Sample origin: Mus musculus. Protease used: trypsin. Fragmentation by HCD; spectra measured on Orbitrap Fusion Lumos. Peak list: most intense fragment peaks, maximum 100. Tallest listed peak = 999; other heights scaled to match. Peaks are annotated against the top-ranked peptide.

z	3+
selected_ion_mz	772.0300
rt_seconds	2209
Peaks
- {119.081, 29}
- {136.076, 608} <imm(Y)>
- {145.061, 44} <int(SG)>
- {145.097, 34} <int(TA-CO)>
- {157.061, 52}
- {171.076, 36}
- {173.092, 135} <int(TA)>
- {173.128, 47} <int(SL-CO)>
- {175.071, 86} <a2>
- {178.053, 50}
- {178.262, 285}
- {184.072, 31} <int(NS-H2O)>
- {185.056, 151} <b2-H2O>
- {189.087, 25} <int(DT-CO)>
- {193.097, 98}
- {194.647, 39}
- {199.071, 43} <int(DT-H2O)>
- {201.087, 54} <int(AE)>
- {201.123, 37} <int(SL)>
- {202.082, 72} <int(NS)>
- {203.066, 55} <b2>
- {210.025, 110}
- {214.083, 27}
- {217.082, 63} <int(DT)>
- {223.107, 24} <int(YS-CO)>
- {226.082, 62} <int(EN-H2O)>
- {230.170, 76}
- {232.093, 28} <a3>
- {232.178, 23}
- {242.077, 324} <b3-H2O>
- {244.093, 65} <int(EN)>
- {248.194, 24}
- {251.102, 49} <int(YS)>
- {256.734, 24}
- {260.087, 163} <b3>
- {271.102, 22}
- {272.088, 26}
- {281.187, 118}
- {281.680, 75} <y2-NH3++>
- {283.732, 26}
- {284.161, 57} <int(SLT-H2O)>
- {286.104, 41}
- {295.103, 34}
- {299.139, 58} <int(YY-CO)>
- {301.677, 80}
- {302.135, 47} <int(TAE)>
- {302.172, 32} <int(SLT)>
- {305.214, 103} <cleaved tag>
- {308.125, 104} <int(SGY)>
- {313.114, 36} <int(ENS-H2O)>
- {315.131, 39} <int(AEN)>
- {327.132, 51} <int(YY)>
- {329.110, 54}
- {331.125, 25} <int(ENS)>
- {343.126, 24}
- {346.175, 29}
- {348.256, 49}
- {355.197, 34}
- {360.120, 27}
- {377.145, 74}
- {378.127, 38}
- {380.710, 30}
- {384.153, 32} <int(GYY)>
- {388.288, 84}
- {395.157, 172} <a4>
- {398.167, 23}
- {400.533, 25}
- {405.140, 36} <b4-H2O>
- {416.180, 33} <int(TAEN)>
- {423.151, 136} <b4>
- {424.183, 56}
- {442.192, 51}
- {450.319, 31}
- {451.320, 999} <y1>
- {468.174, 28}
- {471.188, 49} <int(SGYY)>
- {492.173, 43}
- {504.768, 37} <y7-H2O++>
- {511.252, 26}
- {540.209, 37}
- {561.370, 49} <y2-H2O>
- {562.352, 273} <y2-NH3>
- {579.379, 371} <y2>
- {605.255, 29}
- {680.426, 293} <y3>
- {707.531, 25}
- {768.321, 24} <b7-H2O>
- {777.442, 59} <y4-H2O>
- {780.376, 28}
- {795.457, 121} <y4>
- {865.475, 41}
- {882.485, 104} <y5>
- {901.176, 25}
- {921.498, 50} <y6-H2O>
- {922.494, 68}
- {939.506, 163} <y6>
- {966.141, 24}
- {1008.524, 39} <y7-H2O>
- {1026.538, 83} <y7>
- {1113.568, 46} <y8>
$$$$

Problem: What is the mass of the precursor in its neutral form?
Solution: Result 2313.068 Da; calc: (m/z − 1.00728) × 3.

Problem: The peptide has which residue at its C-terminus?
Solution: K = lysine.

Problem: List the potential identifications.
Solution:
- DSGYYSLTAENSSGSDTQK(+304.21) | 0.99

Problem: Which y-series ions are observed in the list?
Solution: y1, y2, y3, y4, y5, y6, y7 and y8.

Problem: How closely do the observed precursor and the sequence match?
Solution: Compared with the calculated m/z (772.0262), the error amounts to +4.9 ppm.

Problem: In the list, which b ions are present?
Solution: b2, b3 and b4.